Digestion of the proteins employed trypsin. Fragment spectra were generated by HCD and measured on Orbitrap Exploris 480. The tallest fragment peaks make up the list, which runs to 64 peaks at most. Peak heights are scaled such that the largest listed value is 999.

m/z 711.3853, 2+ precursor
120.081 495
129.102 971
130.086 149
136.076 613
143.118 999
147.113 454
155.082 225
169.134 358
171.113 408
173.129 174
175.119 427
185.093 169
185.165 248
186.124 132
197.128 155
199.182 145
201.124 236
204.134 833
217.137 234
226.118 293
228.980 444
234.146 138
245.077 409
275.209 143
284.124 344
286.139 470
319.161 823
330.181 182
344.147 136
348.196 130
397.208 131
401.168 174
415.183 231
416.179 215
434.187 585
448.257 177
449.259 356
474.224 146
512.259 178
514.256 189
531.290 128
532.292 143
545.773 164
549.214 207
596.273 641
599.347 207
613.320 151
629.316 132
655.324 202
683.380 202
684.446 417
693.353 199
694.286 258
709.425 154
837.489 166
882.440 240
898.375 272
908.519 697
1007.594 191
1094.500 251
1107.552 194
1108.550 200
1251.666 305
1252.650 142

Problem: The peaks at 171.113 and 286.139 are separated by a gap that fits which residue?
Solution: The observed gap, 115.026, agrees with the residue mass of aspartate (D), 115.027.

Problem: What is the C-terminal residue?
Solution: Lysine, K.

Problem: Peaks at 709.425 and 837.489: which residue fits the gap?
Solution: Observed difference: 128.064. Matching residue: glutamine (Q). Residue mass: 128.059.

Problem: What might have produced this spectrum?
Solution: GIDEVAQSYLAKK
Chance of being right: 99%

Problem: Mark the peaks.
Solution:
a2 143.118
y1-H2O 129.102
y8 908.519
imm. Y 136.076
b3 286.139
y1 147.113
b2 171.113
y11 1251.666
b4 415.183
y9 1007.594
b5 514.256
y7 837.489
y6 709.425
y1-NH3 130.086
y2 275.209
int DEV 344.147